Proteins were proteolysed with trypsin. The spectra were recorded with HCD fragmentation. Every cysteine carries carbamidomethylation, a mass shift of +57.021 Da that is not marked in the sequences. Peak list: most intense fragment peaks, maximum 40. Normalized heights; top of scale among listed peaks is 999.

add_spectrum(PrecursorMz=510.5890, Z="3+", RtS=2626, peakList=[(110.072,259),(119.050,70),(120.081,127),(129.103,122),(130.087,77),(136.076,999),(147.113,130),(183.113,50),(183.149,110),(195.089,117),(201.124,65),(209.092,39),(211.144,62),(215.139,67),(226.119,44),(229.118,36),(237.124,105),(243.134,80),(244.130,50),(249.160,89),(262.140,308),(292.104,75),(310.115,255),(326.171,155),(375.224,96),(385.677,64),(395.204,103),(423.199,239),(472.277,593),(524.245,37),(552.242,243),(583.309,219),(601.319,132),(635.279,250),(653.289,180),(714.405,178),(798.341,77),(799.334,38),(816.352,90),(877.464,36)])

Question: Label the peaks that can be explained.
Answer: {"y_1 +K": 147.113, "y_2 +D": 262.140, "y_3 +L": 375.224, "y_4 +P": 472.277, "y_5 +E": 601.319, "y_6 +I": 714.405, "y_7 +Y": 877.464, "b_2 +HG": 195.089, "b_3 +D": 310.115, "b_4 +I": 423.199, "b_5 +E": 552.242, "b_6 +T": 653.289, "b_7 +Y": 816.352, "y_1-H2O": 129.103, "y_1-NH3": 130.087, "y_2-H2O": 244.130, "y_5-H2O": 583.309, "b_3-H2O": 292.104, "b_6-H2O": 635.279, "b_7-H2O": 798.341, "a_4": 395.204, "a_5": 524.245, "internal-PL-CO": 183.149, "internal-DI-CO": 201.124, "internal-PL": 211.144, "internal-IE-CO": 215.139, "internal-DI": 229.118, "internal-IE": 243.134, "internal-PLD": 326.171, "H immonium": 110.072, "Y immonium": 136.076}

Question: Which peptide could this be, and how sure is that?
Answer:
- HGDIETYIEPLDK | almost certain

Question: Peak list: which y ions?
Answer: y1, y2, y3, y4, y5, y6 and y7.

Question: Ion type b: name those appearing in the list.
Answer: b2, b3, b4, b5, b6 and b7.

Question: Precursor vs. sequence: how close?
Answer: Calculated m/z 510.5876 implies an error of +2.8 ppm.